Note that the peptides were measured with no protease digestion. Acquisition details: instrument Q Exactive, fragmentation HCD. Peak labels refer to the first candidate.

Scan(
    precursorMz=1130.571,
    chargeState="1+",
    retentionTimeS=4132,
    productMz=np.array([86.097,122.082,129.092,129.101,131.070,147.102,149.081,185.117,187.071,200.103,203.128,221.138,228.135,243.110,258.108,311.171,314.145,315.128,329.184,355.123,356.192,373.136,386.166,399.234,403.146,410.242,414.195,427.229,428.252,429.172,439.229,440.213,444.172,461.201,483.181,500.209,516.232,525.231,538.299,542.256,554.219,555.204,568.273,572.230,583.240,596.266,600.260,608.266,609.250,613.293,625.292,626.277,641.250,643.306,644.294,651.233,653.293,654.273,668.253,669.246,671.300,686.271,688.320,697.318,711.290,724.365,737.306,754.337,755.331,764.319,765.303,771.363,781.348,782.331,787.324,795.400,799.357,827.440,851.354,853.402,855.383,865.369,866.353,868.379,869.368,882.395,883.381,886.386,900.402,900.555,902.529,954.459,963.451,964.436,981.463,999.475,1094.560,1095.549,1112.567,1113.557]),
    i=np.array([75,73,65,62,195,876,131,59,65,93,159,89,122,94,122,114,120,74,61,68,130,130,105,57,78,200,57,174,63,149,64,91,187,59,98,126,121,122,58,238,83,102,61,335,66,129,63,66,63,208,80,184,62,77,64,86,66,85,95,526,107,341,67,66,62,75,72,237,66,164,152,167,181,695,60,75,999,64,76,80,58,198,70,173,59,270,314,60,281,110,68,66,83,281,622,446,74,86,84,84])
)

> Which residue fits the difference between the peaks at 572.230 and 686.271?
A gap of 114.041 fits asparagine (N), residue mass 114.043.

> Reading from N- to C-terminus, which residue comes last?
Leucine or isoleucine, L/I.

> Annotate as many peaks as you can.
- b2 +GE, 187.071
- b3 +A, 258.108
- b4 +D, 373.136
- b5 +A, 444.172
- b6 +Q, 572.230
- b7 +N, 686.271
- b8 +I, 799.357
- b9 +T, 900.402
- b10 +V, 999.475
- b6-H2O, 554.219
- b6-NH3, 555.204
- b7-NH3, 669.246
- b8-H2O, 781.348
- b8-NH3, 782.331
- b9-H2O, 882.395
- b9-NH3, 883.381
- b10-H2O, 981.463
- a8, 771.363
- prec-H2O, 1112.567
- AQ internal, 200.103
- NI internal, 228.135
- QN internal, 243.110
- NIT-H2O internal, 311.171
- AQN internal, 314.145
- DAQ internal, 315.128
- NIT internal, 329.184
- QNI internal, 356.192
- ADAQ internal, 386.166
- AQNI internal, 427.229
- NITV internal, 428.252
- DAQN internal, 429.172
- imm. L/I, 86.097

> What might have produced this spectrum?
GEADAQNITVL
Estimated probability: 99%

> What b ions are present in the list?
b2, b3, b4, b5, b6, b7, b8, b9 and b10.

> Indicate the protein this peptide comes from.
Probable E3 ubiquitin-protein ligase HERC1 (HERC1, Q15751), residues 2778 to 2788.

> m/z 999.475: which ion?
m/z 999.475 represents b10, namely the first 10 residues (GEADAQNITV), charge 1+.